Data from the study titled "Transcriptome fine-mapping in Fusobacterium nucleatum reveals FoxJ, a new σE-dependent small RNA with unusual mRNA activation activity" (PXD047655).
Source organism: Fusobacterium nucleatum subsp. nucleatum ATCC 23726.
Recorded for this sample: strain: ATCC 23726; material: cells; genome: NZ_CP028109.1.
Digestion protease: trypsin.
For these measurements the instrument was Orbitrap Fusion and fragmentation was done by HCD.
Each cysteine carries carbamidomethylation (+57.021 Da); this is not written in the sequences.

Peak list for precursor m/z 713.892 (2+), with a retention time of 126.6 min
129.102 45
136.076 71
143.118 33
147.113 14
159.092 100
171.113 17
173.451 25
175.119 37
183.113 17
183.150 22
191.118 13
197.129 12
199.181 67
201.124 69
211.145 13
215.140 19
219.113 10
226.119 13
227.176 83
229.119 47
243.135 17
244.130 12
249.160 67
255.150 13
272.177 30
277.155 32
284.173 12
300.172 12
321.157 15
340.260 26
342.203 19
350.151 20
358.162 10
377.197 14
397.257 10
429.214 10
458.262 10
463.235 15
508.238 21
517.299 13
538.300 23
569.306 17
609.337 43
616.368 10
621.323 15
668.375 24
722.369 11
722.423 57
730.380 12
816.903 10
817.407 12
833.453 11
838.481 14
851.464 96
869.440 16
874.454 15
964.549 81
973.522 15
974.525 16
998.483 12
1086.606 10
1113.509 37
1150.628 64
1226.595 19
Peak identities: y(1) = 175.119, y(4) = 538.300, y(5) = 609.337, y(6) = 722.423, y(7) = 851.464, y(8) = 964.549, y(9) = 1150.628, b(2) = 277.155, b(3) = 463.235, y(2)-NH3 = 321.157, y(7)-H2O = 833.453, a(2) = 249.160, internal SI-H2O = 183.113, internal SI = 201.124, internal LE-CO = 215.140, internal LE = 243.135, internal WL-CO = 272.177, internal WL = 300.172, internal YW = 350.151, internal WLE = 429.214, imm. Y = 136.076, imm. W = 159.092
Peptide candidates:
  IYWLELASIYR, probability 99%
Elemental formula: C70H103N15O17; Monoisotopic mass: 1425.7656 Da; Share of listed intensity explained: 52%
Likely co-fragmented peptide: ILLLVEEVGELAK/2 at m/z 713.43, with y(1) = 147.113, b(2) = 227.176, b(3) = 340.260, y(5) = 517.299, y(6) = 616.368, y(8) = 874.454, y(9) = 973.522, y(10) = 1086.606